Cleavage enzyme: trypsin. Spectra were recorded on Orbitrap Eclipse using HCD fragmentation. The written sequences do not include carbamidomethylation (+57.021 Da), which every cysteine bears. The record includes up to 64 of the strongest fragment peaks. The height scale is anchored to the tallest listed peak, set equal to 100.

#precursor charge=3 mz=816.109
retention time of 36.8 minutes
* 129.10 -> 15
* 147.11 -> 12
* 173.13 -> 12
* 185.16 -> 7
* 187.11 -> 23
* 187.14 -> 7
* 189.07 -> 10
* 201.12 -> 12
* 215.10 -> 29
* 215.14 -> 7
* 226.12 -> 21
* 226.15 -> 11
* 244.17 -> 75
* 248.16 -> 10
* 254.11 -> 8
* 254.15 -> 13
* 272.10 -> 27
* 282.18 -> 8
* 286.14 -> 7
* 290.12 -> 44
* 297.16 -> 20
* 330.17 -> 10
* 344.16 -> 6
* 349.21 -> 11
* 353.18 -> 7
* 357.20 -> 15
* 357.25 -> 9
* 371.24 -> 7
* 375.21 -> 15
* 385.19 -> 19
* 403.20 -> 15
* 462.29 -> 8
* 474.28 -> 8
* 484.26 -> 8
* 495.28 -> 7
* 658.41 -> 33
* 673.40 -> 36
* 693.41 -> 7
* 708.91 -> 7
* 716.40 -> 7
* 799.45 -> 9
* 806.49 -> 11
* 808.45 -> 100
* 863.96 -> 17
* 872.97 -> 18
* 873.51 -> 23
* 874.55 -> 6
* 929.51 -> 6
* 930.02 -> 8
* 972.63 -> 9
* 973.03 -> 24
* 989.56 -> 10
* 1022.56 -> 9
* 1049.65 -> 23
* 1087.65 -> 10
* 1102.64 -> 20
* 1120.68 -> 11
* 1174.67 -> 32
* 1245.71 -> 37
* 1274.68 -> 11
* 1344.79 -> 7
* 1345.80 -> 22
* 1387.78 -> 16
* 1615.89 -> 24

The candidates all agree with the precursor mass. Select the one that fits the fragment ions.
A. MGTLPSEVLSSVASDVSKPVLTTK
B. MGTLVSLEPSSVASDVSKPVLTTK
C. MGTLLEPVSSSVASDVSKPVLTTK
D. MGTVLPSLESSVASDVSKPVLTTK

It is B, MGTLVSLEPSSVASDVSKPVLTTK.

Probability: 99%
Explained peaks:
| m/z | ion |
|---|---|
| 129.10 | y1-H2O |
| 147.11 | y1 |
| 173.13 | internal-SL-CO |
| 187.11 | internal-VS |
| 189.07 | b2 |
| 201.12 | internal-SL |
| 215.14 | internal-TL |
| 226.15 | internal-KP |
| 248.16 | y2 |
| 272.10 | b3-H2O |
| 290.12 | b3 |
| 330.17 | internal-SLE |
| 349.21 | y3 |
| 375.21 | a4 |
| 385.19 | b4-H2O |
| 403.20 | b4 |
| 462.29 | y4 |
| 484.26 | b5-H2O |
| 658.41 | y6 |
| 799.45 | y16-H2O^2+ |
| 808.45 | y16^2+ |
| 863.96 | y17-H2O^2+ |
| 872.97 | y17^2+ |
| 929.51 | y18^2+ |
| 930.02 | y18^2+ isotope |
| 973.03 | y19^2+ |
| 1022.56 | y20^2+ |
| 1087.65 | y10 |
| 1174.67 | y11 |
| 1245.71 | y12 |
| 1615.89 | y16 |
Apparently also in the isolation window: DVAPQAPVHFLVIPK, 2+, precursor 815.97. Ions: b2 215.10, y2 244.17, b3 286.14, y3 357.25, y9 1049.65, y10 1120.68, b12 1274.68, y12 1345.80, b13 1387.78